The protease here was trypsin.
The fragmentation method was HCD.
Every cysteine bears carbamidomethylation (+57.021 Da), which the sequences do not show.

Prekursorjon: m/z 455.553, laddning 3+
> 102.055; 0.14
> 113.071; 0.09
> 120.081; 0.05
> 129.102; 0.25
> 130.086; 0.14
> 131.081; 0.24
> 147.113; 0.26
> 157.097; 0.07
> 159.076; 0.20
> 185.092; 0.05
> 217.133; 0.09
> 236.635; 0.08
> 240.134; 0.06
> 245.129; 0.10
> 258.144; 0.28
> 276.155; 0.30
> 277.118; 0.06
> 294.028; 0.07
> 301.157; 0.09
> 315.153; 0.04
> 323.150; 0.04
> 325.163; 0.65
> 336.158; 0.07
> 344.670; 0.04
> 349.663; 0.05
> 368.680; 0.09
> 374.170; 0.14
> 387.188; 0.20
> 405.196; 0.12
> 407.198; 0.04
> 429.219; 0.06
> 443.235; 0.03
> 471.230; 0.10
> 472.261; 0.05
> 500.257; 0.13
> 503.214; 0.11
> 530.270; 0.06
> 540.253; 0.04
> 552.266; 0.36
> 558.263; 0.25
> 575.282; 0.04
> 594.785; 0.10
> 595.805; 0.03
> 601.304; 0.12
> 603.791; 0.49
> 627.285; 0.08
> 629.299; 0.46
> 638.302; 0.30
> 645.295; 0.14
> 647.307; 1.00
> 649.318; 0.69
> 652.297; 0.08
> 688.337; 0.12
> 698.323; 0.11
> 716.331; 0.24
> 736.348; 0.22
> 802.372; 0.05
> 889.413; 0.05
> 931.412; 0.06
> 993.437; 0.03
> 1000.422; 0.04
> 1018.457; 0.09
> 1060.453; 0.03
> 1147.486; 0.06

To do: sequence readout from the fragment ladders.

The precursor ion (m/z 455.553, charge 3+) has a neutral mass of 1363.637 Da.

y-ion series, C-terminus onward, starting at 19.018 (water plus a proton):
y1 147.113: +128.095 = K
y2 276.155: +129.042 = E
y3 405.196: +129.041 = E
y4 552.266: +147.070 = F
y5 649.318: +97.052 = P
y6 736.348: +87.030 = S
MH+ exceeds the last y ion by 628.30, corresponding to unidentified residues

Start at 1.007 (a proton) and follow the b series from the N-terminus:
b2 159.076: +158.069 = perhaps A + S, or G + T (order unknown)
b ion 429.219: +270.143 = perhaps N + R (order unknown)
b ion 500.257: +71.038 = A
b ion 629.299: +129.042 = E
b ion 716.331: +87.032 = S

So far the sequence reads {158.069}{270.143}AESPFEEK, with masses in place of the unread parts.

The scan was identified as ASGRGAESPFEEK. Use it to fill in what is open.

158.069: AS, 158.069 by calculation
270.143: GRG, 270.144 by calculation
The peptide's calculated mass is 1363.637 Da.

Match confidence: 99%
Matched peaks: 647.307 y12++ | 649.318 y5 | 325.163 y5++ | 603.791 y11++ | 629.299 b7 | 552.266 y4 | 638.302 y12-H2O++ | 276.155 y2 | 258.144 y2-H2O | 147.113 y1 | 129.102 y1-H2O | 131.081 a2 | 716.331 b8 | 736.348 y6 | 387.188 y3-H2O | 159.076 b2 | 102.055 immonium E | 374.170 internal-PFE | 130.086 y1-NH3 | 500.257 b6 | 405.196 y3 | 601.304 a7 | 688.337 a8 | 698.323 b8-H2O | 503.214 internal-PFEE | 245.129 internal-PF | 594.785 y11-H2O++ | 217.133 internal-PF-CO | 368.680 y6++ | 157.097 internal-SP-CO | 277.118 internal-FE | 429.219 b5 | 349.663 b8-H2O++ | 472.261 a6 | 120.081 immonium F | 185.092 internal-SP | 315.153 b7++ | 575.282 y10++ | 407.198 b9++